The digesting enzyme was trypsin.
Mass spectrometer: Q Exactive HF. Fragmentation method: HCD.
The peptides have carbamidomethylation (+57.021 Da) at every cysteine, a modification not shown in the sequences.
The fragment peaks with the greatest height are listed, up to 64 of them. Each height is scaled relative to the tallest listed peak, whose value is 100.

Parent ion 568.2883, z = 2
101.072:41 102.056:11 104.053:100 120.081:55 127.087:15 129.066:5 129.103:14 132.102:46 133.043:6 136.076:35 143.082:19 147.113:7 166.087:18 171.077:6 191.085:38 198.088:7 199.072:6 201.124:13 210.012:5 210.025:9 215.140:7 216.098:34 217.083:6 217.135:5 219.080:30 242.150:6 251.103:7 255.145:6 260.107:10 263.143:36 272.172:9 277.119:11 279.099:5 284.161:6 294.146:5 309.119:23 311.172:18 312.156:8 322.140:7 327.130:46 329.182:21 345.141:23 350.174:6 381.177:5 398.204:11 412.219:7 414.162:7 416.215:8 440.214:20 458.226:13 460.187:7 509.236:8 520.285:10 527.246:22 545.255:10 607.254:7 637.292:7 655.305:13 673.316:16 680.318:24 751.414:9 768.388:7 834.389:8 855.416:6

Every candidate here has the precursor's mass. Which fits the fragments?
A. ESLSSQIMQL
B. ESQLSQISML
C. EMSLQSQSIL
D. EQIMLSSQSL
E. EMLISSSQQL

Chosen: B (ESQLSQISML).

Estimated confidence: 99%
Fragment ions:
  132.10 y1 +L
  263.14 y2 +M
  350.17 y3 +S
  217.08 b2 +ES
  345.14 b3 +Q
  458.23 b4 +L
  545.26 b5 +S
  673.32 b6 +Q
  199.07 b2-H2O
  327.13 b3-H2O
  440.21 b4-H2O
  527.25 b5-H2O
  655.31 b6-H2O
  768.39 b7-H2O
  855.42 b8-H2O
  102.06 a1
  311.17 int SQL-H2O
  329.18 int SQL
  416.22 int SQLS
  101.07 immonium Q
  104.05 immonium M